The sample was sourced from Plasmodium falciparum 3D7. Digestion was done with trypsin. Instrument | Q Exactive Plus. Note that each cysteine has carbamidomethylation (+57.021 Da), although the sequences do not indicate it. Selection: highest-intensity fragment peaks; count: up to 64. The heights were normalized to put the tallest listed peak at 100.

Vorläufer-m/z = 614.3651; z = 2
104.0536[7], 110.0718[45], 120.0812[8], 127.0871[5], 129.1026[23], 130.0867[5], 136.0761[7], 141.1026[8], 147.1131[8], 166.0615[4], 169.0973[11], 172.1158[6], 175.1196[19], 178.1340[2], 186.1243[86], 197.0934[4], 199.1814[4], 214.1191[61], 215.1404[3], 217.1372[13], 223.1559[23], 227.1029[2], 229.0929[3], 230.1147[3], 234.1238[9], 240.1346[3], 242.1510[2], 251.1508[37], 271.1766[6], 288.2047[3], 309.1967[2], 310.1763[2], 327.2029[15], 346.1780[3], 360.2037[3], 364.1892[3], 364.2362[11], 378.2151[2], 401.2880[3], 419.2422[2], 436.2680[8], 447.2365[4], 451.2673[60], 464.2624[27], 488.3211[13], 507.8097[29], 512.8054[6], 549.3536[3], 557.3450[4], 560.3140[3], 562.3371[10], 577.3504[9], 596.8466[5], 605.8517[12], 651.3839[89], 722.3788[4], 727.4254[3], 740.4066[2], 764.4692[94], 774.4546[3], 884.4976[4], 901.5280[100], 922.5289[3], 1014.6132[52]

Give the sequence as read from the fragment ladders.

The uncharged mass of the precursor at m/z 614.3651 (2+) is 1226.716 Da.

y series, reading in from the C-terminus, initial value water plus a proton (19.018):
y1 175.1196: +156.1018 = R
y2 288.2047: +113.0851 = L/I
y3 401.2880: +113.0833 = L/I
y4 488.3211: +87.0331 = S
y5 651.3839: +163.0628 = Y
y6 764.4692: +113.0853 = L/I
y7 901.5280: +137.0588 = H
y8 1014.6132: +113.0852 = L/I
Gap between the last y ion and the whole peptide (MH+): 213.11 = a gap that could be G + R, or N + V

b ladder, starting at 1.007 for a proton, read from the N-terminus:
b2 214.1191: +213.1118 = a gap that could be G + R, or N + V
b3 327.2029: +113.0838 = L/I
b4 464.2624: +137.0595 = H
b5 577.3504: +113.0880 = L/I
b6 740.4066: +163.0562 = Y

The steps fix <213.1118>LHLYSLLR, where a mass stands for residues that they leave open. Any L could be I.

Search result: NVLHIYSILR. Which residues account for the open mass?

NV accounts for the 213.1118 gap (calc. 213.111).
Total: 1226.714 Da calculated, 1226.716 Da from the precursor.

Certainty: 99%
Peak annotations: 175.12 y1; 288.20 y2; 401.29 y3; 488.32 y4; 651.38 y5; 764.47 y6; 901.53 y7; 451.27 y7++; 1014.61 y8; 507.81 y8++; 557.35 y9++; 214.12 b2; 327.20 b3; 464.26 b4; 577.35 b5; 740.41 b6; 271.18 y2-NH3; 884.50 y7-NH3; 197.09 b2-NH3; 309.20 b3-H2O; 310.18 b3-NH3; 447.24 b4-NH3; 186.12 a2; 436.27 a4; 549.35 a5; 605.85 precursor-NH3++; 223.16 LH-CO internal; 251.15 LH internal; 346.18 IYS-H2O internal; 364.19 IYS internal; 364.24 LHI internal; 110.07 imm(H); 136.08 imm(Y)